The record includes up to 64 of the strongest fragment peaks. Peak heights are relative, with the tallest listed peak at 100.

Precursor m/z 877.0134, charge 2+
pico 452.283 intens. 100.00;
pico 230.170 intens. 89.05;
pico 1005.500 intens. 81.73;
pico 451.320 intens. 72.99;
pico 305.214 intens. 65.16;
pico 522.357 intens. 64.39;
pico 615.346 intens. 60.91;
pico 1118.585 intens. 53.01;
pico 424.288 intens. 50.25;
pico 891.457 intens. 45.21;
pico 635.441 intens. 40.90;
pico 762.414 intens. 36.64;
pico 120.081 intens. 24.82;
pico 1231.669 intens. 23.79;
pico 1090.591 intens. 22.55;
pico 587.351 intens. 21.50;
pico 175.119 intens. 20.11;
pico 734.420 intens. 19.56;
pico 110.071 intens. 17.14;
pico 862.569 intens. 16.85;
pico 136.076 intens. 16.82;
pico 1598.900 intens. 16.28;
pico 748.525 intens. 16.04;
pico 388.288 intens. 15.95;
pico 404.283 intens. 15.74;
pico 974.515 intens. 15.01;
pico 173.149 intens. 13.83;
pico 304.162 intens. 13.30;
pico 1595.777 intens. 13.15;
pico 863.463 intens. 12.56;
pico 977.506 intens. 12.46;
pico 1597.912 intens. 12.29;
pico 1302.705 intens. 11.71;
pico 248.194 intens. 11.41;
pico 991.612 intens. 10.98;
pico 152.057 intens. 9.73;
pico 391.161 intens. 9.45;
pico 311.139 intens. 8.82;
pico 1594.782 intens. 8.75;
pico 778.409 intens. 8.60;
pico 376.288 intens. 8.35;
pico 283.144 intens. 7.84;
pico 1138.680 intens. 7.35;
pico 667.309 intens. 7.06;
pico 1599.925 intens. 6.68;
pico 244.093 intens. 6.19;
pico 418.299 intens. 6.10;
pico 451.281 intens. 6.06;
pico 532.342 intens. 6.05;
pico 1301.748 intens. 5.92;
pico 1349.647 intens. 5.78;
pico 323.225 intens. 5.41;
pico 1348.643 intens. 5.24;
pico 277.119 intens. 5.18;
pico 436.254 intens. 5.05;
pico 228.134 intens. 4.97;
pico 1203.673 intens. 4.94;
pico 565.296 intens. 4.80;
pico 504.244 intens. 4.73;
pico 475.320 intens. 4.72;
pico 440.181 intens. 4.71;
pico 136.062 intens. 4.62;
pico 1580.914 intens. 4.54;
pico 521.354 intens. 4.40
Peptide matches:
1. (+304.21)-FYFENLLAK(+304.21) | confident, 99%
Monoisotopic mass: 1752.0107 Da | Matched intensity: 72% | Backbone bonds with an ion: 8 of 8 | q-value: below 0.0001 | Source protein: Calcium/calmodulin-dependent protein kinase type II subunit beta (CAMK2B, Q13554) | Residues: 585-593 | Organism: Homo sapiens | Neutral mass: 1752.012 Da | Order not shown by the fragments: none
Matched peaks:
451.320,y1
522.357,y2
635.441,y3
748.525,y4
862.569,y5
991.612,y6
1138.680,y7
1301.748,y8
452.283,b1
615.346,b2
762.414,b3
891.457,b4
1005.500,b5
1118.585,b6
1231.669,b7
1302.705,b8
424.288,a1
587.351,a2
734.420,a3
863.463,a4
977.506,a5
1090.591,a6
1203.673,a7
228.134,internal NL
244.093,internal EN
277.119,internal FE
283.144,internal YF-CO
311.139,internal YF
391.161,internal FEN
440.181,internal YFE
504.244,internal FENL
120.081,imm(F)
136.076,imm(Y)
305.214,cleaved tag
Probably mixed in: (+304.21)-VAGMDVELTVEER (2+), giving y1 175.119, y2 304.162, b2 475.320, b3 532.342, b5 778.409, y8 974.515, y12 1348.643

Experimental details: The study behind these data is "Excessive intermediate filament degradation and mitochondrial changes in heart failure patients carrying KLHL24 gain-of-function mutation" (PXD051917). The sample was taken from Homo sapiens. The study asks how a gain-of-function mutation in the ubiquitin ligase adaptor KLHL24 causes heart failure. It compares patient-derived induced pluripotent stem cell cardiomyocytes carrying the mutation with gene-repaired isogenic controls by TMT proteomics, and patient left ventricle tissue with control tissue by label-free proteomics. Proteins were subjected to digestion with trypsin. Acquisition details: instrument Orbitrap Exploris 480, fragmentation HCD.